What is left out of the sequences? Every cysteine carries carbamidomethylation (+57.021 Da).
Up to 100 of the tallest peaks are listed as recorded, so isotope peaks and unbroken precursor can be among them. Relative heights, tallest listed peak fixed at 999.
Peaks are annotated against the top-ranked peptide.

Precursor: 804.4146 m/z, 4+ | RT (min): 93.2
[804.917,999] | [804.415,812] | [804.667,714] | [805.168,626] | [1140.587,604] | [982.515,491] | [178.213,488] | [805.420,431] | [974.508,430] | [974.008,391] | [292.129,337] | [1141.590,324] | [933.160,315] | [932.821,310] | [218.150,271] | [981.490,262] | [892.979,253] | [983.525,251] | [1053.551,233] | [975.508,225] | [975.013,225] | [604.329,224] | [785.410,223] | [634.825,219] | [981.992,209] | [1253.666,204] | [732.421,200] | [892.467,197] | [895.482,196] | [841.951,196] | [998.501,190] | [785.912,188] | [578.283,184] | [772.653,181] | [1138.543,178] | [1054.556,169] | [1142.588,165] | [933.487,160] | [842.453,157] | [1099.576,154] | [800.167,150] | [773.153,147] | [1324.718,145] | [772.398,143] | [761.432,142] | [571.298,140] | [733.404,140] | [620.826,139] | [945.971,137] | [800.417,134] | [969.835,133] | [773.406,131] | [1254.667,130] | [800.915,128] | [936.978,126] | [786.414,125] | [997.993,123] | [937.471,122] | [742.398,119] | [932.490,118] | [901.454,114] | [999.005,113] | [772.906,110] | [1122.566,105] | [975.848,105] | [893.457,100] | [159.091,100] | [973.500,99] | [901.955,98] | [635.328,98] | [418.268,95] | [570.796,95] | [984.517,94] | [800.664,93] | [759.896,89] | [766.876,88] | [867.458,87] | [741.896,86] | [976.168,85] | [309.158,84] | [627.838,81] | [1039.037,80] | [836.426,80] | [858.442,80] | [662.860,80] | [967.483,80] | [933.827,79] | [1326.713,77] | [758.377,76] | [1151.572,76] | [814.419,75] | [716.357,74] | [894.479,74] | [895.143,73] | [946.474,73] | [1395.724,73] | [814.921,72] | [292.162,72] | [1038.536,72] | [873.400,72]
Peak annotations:
prec++++ 2nd isotope 804.917
prec++++ 804.415
prec++++ isotope 804.667
prec++++ 3rd isotope 805.168
y11 1140.587
y9 982.515
y19++ isotope 974.508
y19++ 974.008
b3 292.129
y11 isotope 1141.590
y26+++ 2nd isotope 933.160
y26+++ isotope 932.821
y2 218.150
b18++ 981.490
y9 isotope 983.525
y10 1053.551
y19++ 3rd isotope 975.508
y19++ 2nd isotope 975.013
y6 604.329
y16++ 785.410
b11++ 634.825
b18++ isotope 981.992
y12 1253.666
y7 732.421
y18++ 892.467
y8 895.482
y17++ 841.951
y16++ isotope 785.912
b10++ 578.283
y28++++ isotope 772.653
b10-NH3 1138.543
y10 isotope 1054.556
y11 2nd isotope 1142.588
y26+++ 3rd isotope 933.487
y17++ isotope 842.453
prec-NH3++++ 800.167
y28++++ 3rd isotope 773.153
y13 1324.718
y28++++ 772.398
b17++ 945.971
prec-NH3++++ isotope 800.417
y12 isotope 1254.667
prec-NH3++++ 3rd isotope 800.915
b17-H2O++ 936.978
y16++ 2nd isotope 786.414
b17-H2O++ isotope 937.471
y15++ isotope 742.398
y26+++ 932.490
b16-H2O++ 901.454
y28++++ 2nd isotope 772.906
y11-H2O 1122.566
b16-H2O++ isotope 901.955
b11++ isotope 635.328
y4 418.268
y11++ 570.796
prec-NH3++++ 2nd isotope 800.664
b13++ 766.876
y15++ 741.896
y13++ 662.860
b13-NH3++ 758.377
b22-H2O++ 1151.572
b14-H2O++ 814.419
b12++ 716.357
y25+++ 894.479
b17++ isotope 946.474
y14 1395.724
b14-H2O++ isotope 814.921
First choice: GAYQNNEIKHIYTISSAALSASYKADTVAK (confidence 0.99)
Chemical formula: C142H224N38O47 | Calculated monoisotopic mass: 3213.6306 Da | Precursor mass error: -0.4 ppm | Matched intensity: 77% | Bond coverage: 21 of 29 | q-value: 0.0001

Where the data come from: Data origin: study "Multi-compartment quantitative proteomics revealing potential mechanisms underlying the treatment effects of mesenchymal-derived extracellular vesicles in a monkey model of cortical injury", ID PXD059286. Sample source (organism): Macaca mulatta. Experimental condition: material: depleted plasma; health: cortical injury of primary motor cortex; time: 14 days after injury (before second infusion). The digesting enzyme was trypsin. Peptides were fragmented with HCD and the spectra were recorded on Orbitrap Fusion Lumos.